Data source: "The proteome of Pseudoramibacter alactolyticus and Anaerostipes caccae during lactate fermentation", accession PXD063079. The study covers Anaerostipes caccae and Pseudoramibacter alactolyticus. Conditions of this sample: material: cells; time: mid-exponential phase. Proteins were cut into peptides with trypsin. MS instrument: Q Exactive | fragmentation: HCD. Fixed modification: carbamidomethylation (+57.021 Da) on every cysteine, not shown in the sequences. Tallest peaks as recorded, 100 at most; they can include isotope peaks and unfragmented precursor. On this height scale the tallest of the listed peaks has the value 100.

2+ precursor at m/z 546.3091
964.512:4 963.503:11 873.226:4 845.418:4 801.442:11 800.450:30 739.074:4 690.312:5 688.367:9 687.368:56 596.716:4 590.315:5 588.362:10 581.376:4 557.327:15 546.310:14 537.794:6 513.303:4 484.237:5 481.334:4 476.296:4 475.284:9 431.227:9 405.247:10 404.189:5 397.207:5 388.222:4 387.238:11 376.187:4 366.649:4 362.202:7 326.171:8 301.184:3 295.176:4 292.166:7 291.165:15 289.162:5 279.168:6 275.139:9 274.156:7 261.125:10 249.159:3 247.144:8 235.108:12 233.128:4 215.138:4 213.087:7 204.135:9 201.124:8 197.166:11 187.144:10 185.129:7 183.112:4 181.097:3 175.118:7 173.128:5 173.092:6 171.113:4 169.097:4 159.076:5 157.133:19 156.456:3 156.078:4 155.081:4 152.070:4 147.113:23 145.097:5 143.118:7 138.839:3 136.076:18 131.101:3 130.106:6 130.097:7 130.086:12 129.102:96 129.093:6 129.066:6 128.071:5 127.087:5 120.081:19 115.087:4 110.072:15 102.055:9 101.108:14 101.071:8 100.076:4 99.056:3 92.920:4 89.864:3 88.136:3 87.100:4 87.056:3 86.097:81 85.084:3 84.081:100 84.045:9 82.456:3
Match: KYLPDLASGK
Assignment confidence: 99%
Calculated monoisotopic mass: 1090.6023 Da | Intensity explained: 60% | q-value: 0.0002 | Protein: Acyl-CoA dehydrogenase, C-terminal domain protein (ANACAC_00253, B0M9N1) | Location: 109-118 | Precursor neutral mass: 1090.604 Da | Order not fixed by the main ion series: none
Annotated peaks:
  84.081 K-NH3 immonium
  85.084 K-NH3 immonium isotope
  86.097 L/I immonium
  87.100 L/I immonium isotope
  101.108 a1
  129.102 y1-H2O
  130.086 y1-NH3
  130.106 y1-H2O isotope
  136.076 Y immonium
  147.113 y1
  204.135 y2
  274.156 b2-H2O
  275.139 b2-NH3
  291.165 y3
  326.171 internal LPD
  362.202 y4
  387.238 b3-H2O
  388.222 b3-NH3
  397.207 internal PDLA
  405.247 b3
  475.284 y5
  484.237 internal PDLAS
  537.794 precursor-NH3++
  546.310 precursor++
  590.315 y6
  687.368 y7
  688.367 y7 isotope
  800.450 y8
  801.442 b7
  963.503 y9
  964.512 y9 isotope